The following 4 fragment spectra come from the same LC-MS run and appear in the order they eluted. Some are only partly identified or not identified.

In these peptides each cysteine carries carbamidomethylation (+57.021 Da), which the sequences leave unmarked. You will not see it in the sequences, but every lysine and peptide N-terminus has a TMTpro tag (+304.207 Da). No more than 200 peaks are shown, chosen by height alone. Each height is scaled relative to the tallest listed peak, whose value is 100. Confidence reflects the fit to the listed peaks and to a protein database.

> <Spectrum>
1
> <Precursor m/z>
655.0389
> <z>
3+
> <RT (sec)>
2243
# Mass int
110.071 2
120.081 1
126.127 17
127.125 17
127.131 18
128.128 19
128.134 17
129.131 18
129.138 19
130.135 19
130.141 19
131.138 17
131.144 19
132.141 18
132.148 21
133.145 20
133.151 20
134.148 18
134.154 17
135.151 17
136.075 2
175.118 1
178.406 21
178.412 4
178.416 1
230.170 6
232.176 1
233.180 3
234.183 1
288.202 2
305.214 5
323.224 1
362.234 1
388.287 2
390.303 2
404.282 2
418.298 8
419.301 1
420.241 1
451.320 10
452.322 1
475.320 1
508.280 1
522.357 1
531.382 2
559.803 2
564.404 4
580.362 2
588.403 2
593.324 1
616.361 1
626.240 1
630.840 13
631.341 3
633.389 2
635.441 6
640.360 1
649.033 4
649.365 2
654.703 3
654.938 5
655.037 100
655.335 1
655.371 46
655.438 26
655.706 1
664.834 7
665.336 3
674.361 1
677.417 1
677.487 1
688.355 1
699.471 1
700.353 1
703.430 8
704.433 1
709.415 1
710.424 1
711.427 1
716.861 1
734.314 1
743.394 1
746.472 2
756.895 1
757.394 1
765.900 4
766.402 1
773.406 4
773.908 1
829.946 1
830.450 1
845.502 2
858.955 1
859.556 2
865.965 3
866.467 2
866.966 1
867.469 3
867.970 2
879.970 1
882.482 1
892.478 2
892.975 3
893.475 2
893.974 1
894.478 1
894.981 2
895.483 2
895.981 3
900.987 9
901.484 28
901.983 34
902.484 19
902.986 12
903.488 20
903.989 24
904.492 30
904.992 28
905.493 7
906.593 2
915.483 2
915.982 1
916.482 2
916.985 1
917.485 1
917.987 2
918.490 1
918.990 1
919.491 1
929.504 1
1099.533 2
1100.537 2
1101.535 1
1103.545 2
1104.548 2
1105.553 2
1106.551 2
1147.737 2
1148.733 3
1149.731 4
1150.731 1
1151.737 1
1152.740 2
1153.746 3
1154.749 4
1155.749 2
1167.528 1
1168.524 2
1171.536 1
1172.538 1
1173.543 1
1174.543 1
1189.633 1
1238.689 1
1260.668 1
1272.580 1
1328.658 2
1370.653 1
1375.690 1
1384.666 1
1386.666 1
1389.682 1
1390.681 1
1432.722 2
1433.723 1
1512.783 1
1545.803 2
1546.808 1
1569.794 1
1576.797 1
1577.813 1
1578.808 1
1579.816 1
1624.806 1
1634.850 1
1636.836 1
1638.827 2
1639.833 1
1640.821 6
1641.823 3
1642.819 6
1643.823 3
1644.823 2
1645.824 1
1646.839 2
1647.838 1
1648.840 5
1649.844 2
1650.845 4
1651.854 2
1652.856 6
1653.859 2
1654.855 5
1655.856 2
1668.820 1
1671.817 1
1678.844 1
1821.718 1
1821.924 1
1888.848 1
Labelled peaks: 126.127 reporter, 127.125 reporter, 127.131 reporter, 128.128 reporter, 128.134 reporter, 129.131 reporter, 129.138 reporter, 130.135 reporter, 130.141 reporter, 131.138 reporter, 131.144 reporter, 132.141 reporter, 132.148 reporter, 133.145 reporter, 133.151 reporter, 134.148 reporter, 134.154 reporter, 135.151 reporter, 305.214 tag ion, 390.303 a1, 418.298 b1, 419.301 b1 isotope, 451.320 y1, 452.322 y1 isotope, 531.382 b2, 564.404 y2, 588.403 b3, 630.840 y9^2, 631.341 y9^2 isotope, 635.441 y3, 649.033 precursor-H2O^3, 649.365 precursor-H2O^3 isotope, 655.037 precursor^3, 655.371 precursor^3 isotope, 655.706 precursor^3 2nd isotope, 688.355 y10^2, 703.430 b4, 704.433 b4 isotope, 716.861 y11^2, 773.406 y12^2, 773.908 y12^2 isotope, 1189.633 y8, 1260.668 y9, 1328.658 b10, 1375.690 y10, 1432.722 y11, 1433.723 y11 isotope, 1512.783 b12, 1545.803 y12, 1546.808 y12 isotope
Best candidate: IIGDASTQTDALK plus a sodium ion in place of a proton (+21.982 Da), site not determined, probability 90%

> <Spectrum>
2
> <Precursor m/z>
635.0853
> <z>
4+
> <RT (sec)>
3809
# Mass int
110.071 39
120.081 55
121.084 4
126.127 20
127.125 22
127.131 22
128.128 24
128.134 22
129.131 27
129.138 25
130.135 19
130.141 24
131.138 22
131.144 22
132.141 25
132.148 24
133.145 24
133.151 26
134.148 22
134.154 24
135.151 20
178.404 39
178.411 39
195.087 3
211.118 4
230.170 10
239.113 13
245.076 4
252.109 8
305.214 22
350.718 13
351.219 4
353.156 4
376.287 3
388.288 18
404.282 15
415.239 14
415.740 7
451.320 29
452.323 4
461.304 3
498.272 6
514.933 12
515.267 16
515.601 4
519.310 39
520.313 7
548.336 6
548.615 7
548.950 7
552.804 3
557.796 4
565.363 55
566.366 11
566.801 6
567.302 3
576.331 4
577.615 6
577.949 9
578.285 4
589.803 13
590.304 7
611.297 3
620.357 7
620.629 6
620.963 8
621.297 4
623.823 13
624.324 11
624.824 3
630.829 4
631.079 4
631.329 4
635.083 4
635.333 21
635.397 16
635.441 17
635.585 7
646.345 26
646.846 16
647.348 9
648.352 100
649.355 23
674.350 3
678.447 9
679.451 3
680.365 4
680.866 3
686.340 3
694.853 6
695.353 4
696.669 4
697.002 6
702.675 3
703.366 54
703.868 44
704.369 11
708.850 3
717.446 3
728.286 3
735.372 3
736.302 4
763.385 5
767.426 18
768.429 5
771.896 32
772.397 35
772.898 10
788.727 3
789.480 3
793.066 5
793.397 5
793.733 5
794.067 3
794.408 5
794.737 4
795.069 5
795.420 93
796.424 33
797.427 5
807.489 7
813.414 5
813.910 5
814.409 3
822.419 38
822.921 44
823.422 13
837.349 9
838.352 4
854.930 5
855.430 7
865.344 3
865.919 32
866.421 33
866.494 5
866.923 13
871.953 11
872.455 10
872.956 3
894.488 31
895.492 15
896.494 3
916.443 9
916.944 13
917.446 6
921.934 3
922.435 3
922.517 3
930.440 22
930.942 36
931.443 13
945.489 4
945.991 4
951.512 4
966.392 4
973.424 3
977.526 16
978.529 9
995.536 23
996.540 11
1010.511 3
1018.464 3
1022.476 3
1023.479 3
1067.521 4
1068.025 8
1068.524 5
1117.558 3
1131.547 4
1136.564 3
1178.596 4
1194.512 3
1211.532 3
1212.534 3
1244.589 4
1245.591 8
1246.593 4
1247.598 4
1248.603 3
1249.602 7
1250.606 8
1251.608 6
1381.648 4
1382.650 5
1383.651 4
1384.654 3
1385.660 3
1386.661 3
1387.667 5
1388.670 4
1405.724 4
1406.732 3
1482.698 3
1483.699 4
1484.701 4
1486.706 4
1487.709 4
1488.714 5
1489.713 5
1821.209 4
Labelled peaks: 110.071 Imm-H, 120.081 Imm-F, 121.084 Imm-F isotope, 126.127 reporter, 127.125 reporter, 127.131 reporter, 128.128 reporter, 128.134 reporter, 129.131 reporter, 129.138 reporter, 130.135 reporter, 130.141 reporter, 131.138 reporter, 131.144 reporter, 132.141 reporter, 132.148 reporter, 133.145 reporter, 133.151 reporter, 134.148 reporter, 134.154 reporter, 135.151 reporter, 211.118 internal-TH-CO, 239.113 internal-TH, 245.076 internal-DE, 252.109 internal-HN, 305.214 tag ion, 353.156 internal-THN, 376.287 a1, 404.282 b1, 451.320 y1, 452.323 y1 isotope, 514.933 y10^3, 515.267 y10^3 isotope, 515.601 y10^3 2nd isotope, 519.310 b2, 520.313 b2 isotope, 548.336 y2-NH3, 548.615 y11^3, 548.950 y11^3 isotope, 557.796 b7-H2O^2, 565.363 y2, 566.366 y2 isotope, 566.801 b7^2, 567.302 b7^2 isotope, 589.803 y7^2, 590.304 y7^2 isotope, 620.357 a3, 623.823 b8^2, 624.324 b8^2 isotope, 624.824 b8^2 2nd isotope, 630.829 precursor-NH3^4, 631.079 precursor-NH3^4 isotope, 631.329 precursor-NH3^4 2nd isotope, 635.083 precursor^4, 646.345 y8^2, 646.846 y8^2 isotope, 647.348 y8^2 2nd isotope, 648.352 b3, 649.355 b3 isotope, 678.447 y3, 679.451 y3 isotope, 680.365 b9^2, 680.866 b9^2 isotope, 694.853 y9-NH3^2, 695.353 y9-NH3^2 isotope, 703.366 y9^2, 703.868 y9^2 isotope, 704.369 y9^2 2nd isotope, 763.385 y10-NH3^2, 767.426 a4, 768.429 a4 isotope, 771.896 y10^2, 772.397 y10^2 isotope, 772.898 y10^2 2nd isotope, 789.480 y4-H2O, 795.420 b4, 796.424 b4 isotope, 797.427 b4 2nd isotope, 807.489 y4, 813.414 y11-H2O^2, 813.910 y11-H2O^2 isotope, 814.409 y11-H2O^2 2nd isotope, 822.419 y11^2, 822.921 y11^2 isotope, 823.422 y11^2 2nd isotope, 865.919 b12^2, 866.421 b12^2 isotope, 866.494 a5, 866.923 b12^2 2nd isotope, 871.953 y12^2, 872.455 y12^2 isotope, 872.956 y12^2 2nd isotope, 894.488 b5, 895.492 b5 isotope, 896.494 b5 2nd isotope, 921.934 b13-NH3^2, 922.435 b13-NH3^2 isotope, 930.440 b13^2, 930.942 b13^2 isotope, 931.443 b13^2 2nd isotope, 945.489 y13^2, 945.991 y13^2 isotope, 977.526 b6-H2O, 978.529 b6-H2O isotope, 995.536 b6, 996.540 b6 isotope, 1067.521 y15^2, 1068.025 y15^2 isotope, 1068.524 y15^2 2nd isotope, 1178.596 y7, 1405.724 y9, 1406.732 y9 isotope
Best candidate: VDEFVTHNLSFDEINK and a sodium ion in place of a proton (+21.982 Da), position not fixed by the fragments, probability 90%

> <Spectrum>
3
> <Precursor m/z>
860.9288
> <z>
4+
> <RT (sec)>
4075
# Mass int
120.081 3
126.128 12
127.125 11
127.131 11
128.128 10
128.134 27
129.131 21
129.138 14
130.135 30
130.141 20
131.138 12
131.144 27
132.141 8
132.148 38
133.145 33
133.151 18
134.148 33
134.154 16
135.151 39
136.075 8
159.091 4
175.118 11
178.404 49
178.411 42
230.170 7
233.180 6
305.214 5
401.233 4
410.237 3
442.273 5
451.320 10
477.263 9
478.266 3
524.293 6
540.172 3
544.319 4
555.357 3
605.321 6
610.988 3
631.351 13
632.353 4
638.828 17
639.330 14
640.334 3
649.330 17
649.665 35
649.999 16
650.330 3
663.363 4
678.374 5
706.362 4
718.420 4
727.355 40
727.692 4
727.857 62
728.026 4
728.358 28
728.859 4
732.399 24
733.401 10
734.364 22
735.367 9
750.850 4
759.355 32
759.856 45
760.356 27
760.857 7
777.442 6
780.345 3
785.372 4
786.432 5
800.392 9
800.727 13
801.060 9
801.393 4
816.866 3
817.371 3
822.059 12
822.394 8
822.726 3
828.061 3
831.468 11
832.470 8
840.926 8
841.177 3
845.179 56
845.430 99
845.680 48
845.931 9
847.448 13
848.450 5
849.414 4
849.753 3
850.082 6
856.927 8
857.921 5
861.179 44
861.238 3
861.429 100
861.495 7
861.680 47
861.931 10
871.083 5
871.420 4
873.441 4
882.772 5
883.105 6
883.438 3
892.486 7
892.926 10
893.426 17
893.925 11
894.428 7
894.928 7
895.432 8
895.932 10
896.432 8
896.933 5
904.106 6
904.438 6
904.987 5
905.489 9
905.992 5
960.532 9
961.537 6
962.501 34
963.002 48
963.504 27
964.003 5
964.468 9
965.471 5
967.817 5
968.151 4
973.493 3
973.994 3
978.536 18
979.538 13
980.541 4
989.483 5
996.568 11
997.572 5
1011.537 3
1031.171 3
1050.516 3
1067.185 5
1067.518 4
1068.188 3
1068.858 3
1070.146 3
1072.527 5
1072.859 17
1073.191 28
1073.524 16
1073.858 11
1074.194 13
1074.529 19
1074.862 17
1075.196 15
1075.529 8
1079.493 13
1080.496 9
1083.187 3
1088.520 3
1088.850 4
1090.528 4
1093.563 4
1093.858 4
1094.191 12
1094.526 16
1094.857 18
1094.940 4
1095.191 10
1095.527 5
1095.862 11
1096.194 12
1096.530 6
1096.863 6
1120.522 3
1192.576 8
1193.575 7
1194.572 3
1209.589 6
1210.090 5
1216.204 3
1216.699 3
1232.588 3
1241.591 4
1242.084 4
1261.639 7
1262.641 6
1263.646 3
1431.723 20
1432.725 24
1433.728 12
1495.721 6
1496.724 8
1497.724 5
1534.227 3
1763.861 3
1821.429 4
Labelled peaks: 120.081 Imm-F, 126.128 reporter, 127.125 reporter, 127.131 reporter, 128.128 reporter, 128.134 reporter, 129.131 reporter, 129.138 reporter, 130.135 reporter, 130.141 reporter, 131.138 reporter, 131.144 reporter, 132.141 reporter, 132.148 reporter, 133.145 reporter, 133.151 reporter, 134.148 reporter, 134.154 reporter, 135.151 reporter, 159.091 Imm-W, 175.118 y1, 305.214 tag ion, 477.263 b2, 478.266 b2 isotope, 544.319 y5, 605.321 b4, 631.351 y6, 632.353 y6 isotope, 727.355 y17^3, 727.692 y17^3 isotope, 728.026 y17^3 2nd isotope, 732.399 y7, 733.401 y7 isotope, 734.364 b5, 735.367 b5 isotope, 816.866 y15^2, 817.371 y15^2 isotope, 831.468 y8, 832.470 y8 isotope, 847.448 b6, 848.450 b6 isotope, 904.987 b11^2, 905.489 b11^2 isotope, 905.992 b11^2 2nd isotope, 960.532 b7, 961.537 b7 isotope, 973.493 b12^2, 973.994 b12^2 isotope, 978.536 y9, 979.538 y9 isotope, 980.541 y9 2nd isotope, 1090.528 y17^2, 1093.563 y10, 1261.639 b9, 1262.641 b9 isotope, 1263.646 b9 2nd isotope, 1431.723 y14-CH4SO, 1432.725 y14-CH4SO isotope, 1433.728 y14-CH4SO 2nd isotope, 1495.721 y14, 1496.724 y14 isotope, 1497.724 y14 2nd isotope
Best candidate: GDGAELIWDKDDPSAM[+15.9949]DFVTSAANLR and a sodium ion in place of a proton (+21.982 Da), position not fixed by the fragments, probability 90%

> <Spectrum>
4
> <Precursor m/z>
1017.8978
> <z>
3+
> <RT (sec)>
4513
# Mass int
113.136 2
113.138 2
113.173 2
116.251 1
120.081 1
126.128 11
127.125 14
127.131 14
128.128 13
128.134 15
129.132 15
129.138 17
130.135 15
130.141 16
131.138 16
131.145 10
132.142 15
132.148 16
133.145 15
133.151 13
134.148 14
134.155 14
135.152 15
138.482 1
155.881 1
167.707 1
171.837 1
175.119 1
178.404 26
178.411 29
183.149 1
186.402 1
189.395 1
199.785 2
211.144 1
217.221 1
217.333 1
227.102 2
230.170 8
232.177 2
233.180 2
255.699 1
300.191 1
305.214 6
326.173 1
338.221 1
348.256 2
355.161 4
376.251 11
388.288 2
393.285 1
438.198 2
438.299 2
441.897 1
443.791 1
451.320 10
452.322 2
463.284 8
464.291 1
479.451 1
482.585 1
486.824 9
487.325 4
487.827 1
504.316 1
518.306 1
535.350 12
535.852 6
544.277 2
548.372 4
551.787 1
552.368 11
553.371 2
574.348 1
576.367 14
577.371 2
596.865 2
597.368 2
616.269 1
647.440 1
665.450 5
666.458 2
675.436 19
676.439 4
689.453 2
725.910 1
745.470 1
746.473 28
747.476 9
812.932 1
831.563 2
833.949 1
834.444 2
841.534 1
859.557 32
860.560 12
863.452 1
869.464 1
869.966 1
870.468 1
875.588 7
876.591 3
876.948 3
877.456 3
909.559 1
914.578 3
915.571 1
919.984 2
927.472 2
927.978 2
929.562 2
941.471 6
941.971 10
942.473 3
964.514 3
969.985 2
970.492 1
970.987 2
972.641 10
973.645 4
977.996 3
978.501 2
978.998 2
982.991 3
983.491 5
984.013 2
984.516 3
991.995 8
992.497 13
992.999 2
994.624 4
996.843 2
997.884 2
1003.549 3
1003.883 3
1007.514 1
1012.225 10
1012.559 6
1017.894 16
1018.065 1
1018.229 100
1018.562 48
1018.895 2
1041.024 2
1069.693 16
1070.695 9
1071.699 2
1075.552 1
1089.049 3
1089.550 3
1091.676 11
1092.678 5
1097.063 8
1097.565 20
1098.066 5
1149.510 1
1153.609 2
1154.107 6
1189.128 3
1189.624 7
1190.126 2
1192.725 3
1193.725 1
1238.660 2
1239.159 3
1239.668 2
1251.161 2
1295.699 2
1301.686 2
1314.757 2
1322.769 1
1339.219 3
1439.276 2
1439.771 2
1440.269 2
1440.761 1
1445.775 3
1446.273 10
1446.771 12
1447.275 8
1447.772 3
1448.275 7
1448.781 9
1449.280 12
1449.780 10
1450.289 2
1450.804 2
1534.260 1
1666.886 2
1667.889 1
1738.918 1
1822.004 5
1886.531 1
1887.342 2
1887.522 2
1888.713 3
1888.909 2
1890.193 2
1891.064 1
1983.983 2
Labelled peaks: no assignments
Best candidate: not identified

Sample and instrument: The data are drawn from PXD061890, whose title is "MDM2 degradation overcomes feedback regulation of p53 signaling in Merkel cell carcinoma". Origin (species): Homo sapiens. Proteins were cut into peptides with trypsin. Note that the data were acquired on Orbitrap Fusion Lumos with HCD fragmentation.